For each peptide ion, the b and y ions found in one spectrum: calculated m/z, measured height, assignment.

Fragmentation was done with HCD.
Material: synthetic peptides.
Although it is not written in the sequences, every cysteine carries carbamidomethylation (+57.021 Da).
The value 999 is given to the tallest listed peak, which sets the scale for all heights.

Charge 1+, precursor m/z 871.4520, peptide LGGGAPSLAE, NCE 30
148.060 30 y1
219.098 60 y2
285.156 30 b4
332.182 90 y3
356.193 150 b5
419.214 40 y4
453.246 40 b6
516.266 999 y5
540.278 120 b7
587.304 40 y6
653.362 110 b8
724.399 60 b9

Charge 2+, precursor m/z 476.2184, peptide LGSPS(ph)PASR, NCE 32
171.113 270 b2
175.119 100 y1
215.624 60 y4^2+
258.145 130 b3
262.151 20 y2
347.650 999 y6^2+
391.166 130 y7^2+
430.241 669 y4
597.239 50 y5
694.292 100 y6
838.345 110 y8

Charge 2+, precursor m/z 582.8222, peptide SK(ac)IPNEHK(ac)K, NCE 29
147.113 60 y1
258.145 919 b2
317.218 80 y2
371.229 230 b3
397.711 90 y6^2+
454.277 70 y3
583.320 410 y4
697.363 30 y5
794.416 999 y6
907.500 200 y7

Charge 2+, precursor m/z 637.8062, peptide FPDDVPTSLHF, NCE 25
166.086 80 y1
245.128 100 b2
303.145 220 y2
351.184 10 y6^2+
360.155 70 b3
416.229 30 y3
475.182 160 b4
503.261 30 y4
555.267 360 b10^2+
564.272 999 y10^2+
574.251 310 b5
604.309 30 y5
701.362 909 y6
800.430 110 y7
859.383 20 b8
915.457 90 y8
972.467 130 b9
1030.484 280 y9
1109.526 20 b10
1127.537 80 y10

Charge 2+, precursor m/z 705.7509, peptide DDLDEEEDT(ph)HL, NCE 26
231.061 380 b2
269.161 40 y2
344.145 210 b3
459.172 260 b4
565.202 90 y4
588.215 90 b5
590.724 230 y9^2+
648.237 30 y10^2+
694.244 190 y5
717.257 40 b6
823.287 300 y6
952.330 330 y7
1067.356 999 y8
1180.441 140 y9

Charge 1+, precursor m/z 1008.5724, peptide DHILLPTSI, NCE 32
253.093 490 b2
320.182 10 y3
366.177 909 b3
417.234 150 y4
479.261 999 b4
530.318 70 y5
592.345 390 b5

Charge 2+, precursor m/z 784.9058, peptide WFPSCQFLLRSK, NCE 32
147.113 10 y1
334.155 90 b2
390.246 80 y3
431.208 10 b3
503.330 70 y4
526.289 70 y8^2+
569.805 90 y9^2+
616.414 70 y5
618.332 999 y10^2+
691.866 140 y11^2+
763.482 100 y6
891.541 80 y7
1051.572 90 y8
1138.604 160 y9
1235.656 719 y10
1382.725 20 y11

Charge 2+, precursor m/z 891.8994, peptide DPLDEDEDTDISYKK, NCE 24
147.113 32 y1
213.087 97 b2
275.208 32 y2
326.171 97 b3
441.198 161 b4
525.303 129 y4
570.241 64 b5
638.387 64 y5
685.268 64 b6
729.318 64 y12^2+
785.860 97 y13^2+
814.310 64 b7
834.386 999 y14^2+
854.462 129 y7
929.337 32 b8
969.489 64 y8
1098.531 64 y9
1145.412 64 b10
1213.558 97 y10
1342.601 129 y11
1457.628 226 y12
1570.712 32 y13

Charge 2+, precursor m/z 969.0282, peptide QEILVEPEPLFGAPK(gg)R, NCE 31
175.119 30 y1
258.108 280 b2
371.193 370 b3
484.277 210 b4
500.290 40 y8^2+
514.310 130 y3
583.345 80 b5
585.347 40 y4
613.338 50 y10^2+
642.368 120 y5
712.388 60 b6
789.437 80 y6
902.521 10 y7
999.573 300 y8
1128.616 30 y9
1225.669 999 y10
1354.711 390 y11
1453.780 170 y12
1566.864 80 y13
1679.948 20 y14

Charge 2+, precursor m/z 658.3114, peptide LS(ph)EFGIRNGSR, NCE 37
175.119 430 y1
262.151 30 y2
319.172 110 y3
380.215 100 y7^2+
433.215 270 y4
453.749 999 y8^2+
518.270 120 y9^2+

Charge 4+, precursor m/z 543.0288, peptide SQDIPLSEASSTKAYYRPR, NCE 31
175.119 20 y1
216.098 240 b2
272.172 10 y2
331.125 310 b3
410.219 20 y10^3+
413.222 10 y6^2+
433.898 20 y11^3+
444.209 60 b4
477.269 10 y7^2+
505.923 60 y13^3+
527.793 30 y8^2+
541.262 20 b5
543.618 80 y14^3+
571.309 80 y9^2+
575.969 999 y15^3+
591.336 10 y4
613.664 40 y16^3+
614.825 210 y10^2+
650.344 220 y11^2+
708.354 20 b14^2+
714.865 160 y12^2+
741.378 20 b7
758.381 859 y13^2+
814.923 220 y14^2+
863.450 360 y15^2+

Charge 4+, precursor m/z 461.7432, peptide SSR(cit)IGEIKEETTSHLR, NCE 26
175.071 240 b2
175.119 30 y1
213.135 50 y3^2+
256.651 60 y4^2+
288.203 50 y2
307.174 40 y5^2+
332.156 70 b3
357.698 60 y6^2+
367.528 40 y9^3+
405.223 310 y10^3+
422.220 30 y7^2+
425.262 80 y3
445.241 20 b4
448.237 20 y11^3+
467.244 709 y12^3+
486.741 110 y8^2+
504.939 999 y13^3+
512.294 130 y4
550.788 120 y9^2+
557.300 100 y14^3+
586.311 40 y15^3+
607.330 120 y10^2+
613.342 70 y5
671.852 60 y11^2+
700.362 679 y12^2+
714.389 40 y6
756.904 200 y13^2+
843.432 20 y7
972.474 30 y8